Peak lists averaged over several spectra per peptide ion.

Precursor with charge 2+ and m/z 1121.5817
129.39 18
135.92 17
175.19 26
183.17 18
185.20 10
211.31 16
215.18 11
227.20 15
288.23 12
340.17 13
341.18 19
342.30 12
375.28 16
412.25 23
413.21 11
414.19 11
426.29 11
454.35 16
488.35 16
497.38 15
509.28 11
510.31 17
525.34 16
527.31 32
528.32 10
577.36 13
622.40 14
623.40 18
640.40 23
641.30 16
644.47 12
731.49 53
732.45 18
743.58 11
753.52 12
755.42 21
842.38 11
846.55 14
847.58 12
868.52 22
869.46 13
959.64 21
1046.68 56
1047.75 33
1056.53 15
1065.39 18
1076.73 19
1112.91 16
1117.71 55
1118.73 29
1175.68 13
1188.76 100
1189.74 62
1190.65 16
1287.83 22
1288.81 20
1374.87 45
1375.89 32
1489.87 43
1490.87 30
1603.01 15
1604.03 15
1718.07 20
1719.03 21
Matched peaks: 175.19 y(1) +R, 375.28 y(3) +TV, 488.35 y(4) +L, 644.47 y(6) +GV, 731.49 y(7) +S, 846.55 y(8) +D, 959.64 y(9) +L, 1046.68 y(10) +S, 1117.71 y(11) +A, 1188.76 y(12) +A, 1287.83 y(13) +V, 1374.87 y(14) +S, 1489.87 y(15) +D, 1603.01 y(16) +L, 1718.07 y(17) +D, 1065.39 y(21)++, 211.31 b(2) +LP, 340.17 b(3) +E, 454.35 b(4) +N, 525.34 b(5) +A, 640.40 b(6) +D, 753.52 b(7) +L, 868.52 b(8) +D, 622.40 b(6)-H2O, 623.40 b(6)-NH3, 183.17 a(2), 426.29 a(4), 497.38 a(5), 1112.91 parent-H2O++, 732.45 y(7) 13C, 869.46 b(8) 13C, 1047.75 y(10) 13C, 1118.73 y(11) 13C, 1189.74 y(12) 13C, 1288.81 y(13) 13C, 1375.89 y(14) 13C, 1490.87 y(15) 13C, 1604.03 y(16) 13C, 1719.03 y(17) 13C
Leading candidate: LPENADLDSVAASLDSGVLTVR
Confidence: firm
Other contenders: none close
Modified residues: none
Elemental formula: C95H160N26O36
Calculated mass: 2241.1489 Da
Bond coverage: 19 of 21
Order taken from the database: G17-V18, T20-V21

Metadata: The sample was taken from Zea mays. Fragmentation by HCD. MS2 resolution: low (0.5 m/z tolerance).